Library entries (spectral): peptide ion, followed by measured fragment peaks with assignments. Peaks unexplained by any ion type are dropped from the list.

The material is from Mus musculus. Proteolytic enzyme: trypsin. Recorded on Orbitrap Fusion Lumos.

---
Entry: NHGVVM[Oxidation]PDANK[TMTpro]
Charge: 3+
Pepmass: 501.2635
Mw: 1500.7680
peak_mz: [507.2668, 213.0866, 654.3012, 451.3191, 408.1984, 565.3619, 252.1086, 636.3987, 305.2138, 309.1301, 848.4791, 235.0821, 380.2035, 185.0917, 284.1235, 590.3030, 751.4251, 637.2745, 391.1719, 626.3072, 490.2395, 479.2724, 548.3340, 403.2028, 110.0711, 802.3842, 292.1037, 619.3719, 1186.6735, 256.1653, 195.0873, 489.2561, 224.1139, 360.1222, 398.1658, 247.1104, 734.3972, 393.2232]
i: [100, 69, 65, 62, 60, 51, 41, 40, 36, 34, 17, 16, 15, 15, 14, 14, 12, 11, 9, 9, 8, 8, 7, 7, 7, 7, 6, 6, 5, 4, 4, 4, 3, 3, 3, 3, 3, 3]
label: ["b_5", "int. PD", "b_6", "y_1", "b_4", "y_2", "b_2", "y_3", "tag ion", "b_3", "y_5", "b_2-NH3", "a_4", "int. PD-CO", "int. PDA", "b_6-CH4SO", "y_4", "b_6-NH3", "b_4-NH3", "a_6", "b_5-NH3", "a_5", "y_2-NH3", "int. GVVM[Oxidation]", "immonium H", "b_8-CH4SO", "b_3-NH3", "y_3-NH3", "y_9-CH4SO", "int. GVV", "int. HG", "b_5-H2O", "a_2", "int. M[Oxidation]PD", "int. PDAN", "int. VM[Oxidation]", "y_4-NH3", "int. HGVV"]
Confidence: 99%

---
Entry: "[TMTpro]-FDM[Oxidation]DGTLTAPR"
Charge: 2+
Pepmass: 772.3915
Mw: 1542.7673
peak_mz: [715.4081, 913.4713, 255.1440, 567.3085, 765.3732, 424.2867, 539.3134, 343.2076, 272.1705, 305.2134, 1028.4988, 452.2816, 427.2285, 557.3380, 175.1180, 830.4333, 923.4407, 829.3744, 977.4741, 326.1813, 444.2551, 641.3608, 987.4395, 1036.5242, 822.3907, 1208.6047]
i: [100, 37, 29, 25, 21, 21, 14, 13, 13, 12, 10, 10, 10, 10, 9, 9, 8, 5, 5, 4, 4, 4, 4, 4, 3, 3]
label: ["y_7", "y_9-CH4SO", "y_2-NH3", "b_2", "b_4-CH4SO", "a_1", "a_2", "y_3", "y_2", "tag ion", "y_10-CH4SO", "b_1", "y_4-NH3", "y_5", "y_1", "y_8", "b_6-CH4SO", "b_4", "y_9", "y_3-NH3", "y_4", "y_6-NH3", "b_6", "b_7-CH4SO", "b_5-CH4SO", "b_9-CH4SO"]
Confidence: 99%

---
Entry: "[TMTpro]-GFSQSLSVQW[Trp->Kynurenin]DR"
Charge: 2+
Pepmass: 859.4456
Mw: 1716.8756
peak_mz: [175.1188, 463.1935, 362.2357, 305.2143, 811.4265, 724.3952, 1011.5386, 509.3048, 596.3372, 794.3840, 924.5103, 993.5315, 158.0923, 1209.5925, 481.3096, 480.2193, 112.0870, 608.2778, 290.1458, 273.1190, 1092.5981, 696.3960, 315.1663, 591.2526, 707.3448, 793.4126, 120.0808, 228.1339, 1526.7316]
i: [100, 41, 27, 26, 18, 16, 14, 14, 12, 10, 9, 9, 9, 8, 7, 7, 7, 6, 6, 6, 6, 6, 6, 6, 5, 5, 5, 4, 4]
label: ["y_1", "y_3-NH3", "b_1", "tag ion", "b_5", "b_4", "b_7", "b_2", "b_3", "y_6", "b_6", "b_7-H2O", "y_1-NH3", "y_10", "a_2", "y_3", "immonium R-NH3", "y_4", "y_2", "y_2-NH3", "b_8-H2O", "a_4", "int. SVQ", "y_4-NH3", "y_5", "b_5-H2O", "immonium F", "int. VQ", "b_11-NH3"]
Confidence: 90%

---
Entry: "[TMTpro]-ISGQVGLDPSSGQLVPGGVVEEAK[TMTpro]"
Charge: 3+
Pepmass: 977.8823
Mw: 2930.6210
peak_mz: [1074.6135, 1189.6766, 690.4125, 451.3209, 789.4799, 522.3579, 959.5858, 780.4450, 457.2050, 311.1720, 418.2990, 651.4000, 846.4996, 879.5145, 305.2150, 570.2888, 212.1030, 410.2397, 390.3043, 505.3323, 1034.5768, 562.3520, 931.5931, 1092.6216, 185.0921, 662.4160, 254.1140, 1643.8986, 272.1237, 157.0971, 299.1723, 539.2836, 1258.7009, 286.1402, 155.0816, 145.0609, 586.3353, 385.2094, 761.4799]
i: [100, 97, 43, 37, 33, 30, 29, 28, 26, 26, 25, 21, 21, 20, 11, 11, 11, 8, 8, 7, 7, 7, 6, 6, 6, 6, 6, 5, 5, 5, 5, 5, 5, 4, 4, 3, 3, 3, 3]
label: ["b_8", "y_9", "b_4", "y_1", "b_5", "y_2", "b_7", "y_4", "int. PSSGQ", "int. VPGG", "b_1", "y_3", "b_6", "y_5", "tag ion", "int. PSSGQL", "int. PGG", "int. PGGVV", "a_1", "b_2", "y_18-H2O++", "b_3", "a_7", "y_8", "int. PS", "a_4", "int. PSS-H2O", "b_14", "int. PSS", "int. VG", "int. GQL", "int. PGGVVE", "b_10", "int. GLD", "int. PG", "int. SG", "y_9-H2O++", "int. VGLD", "a_5"]
Confidence: 99%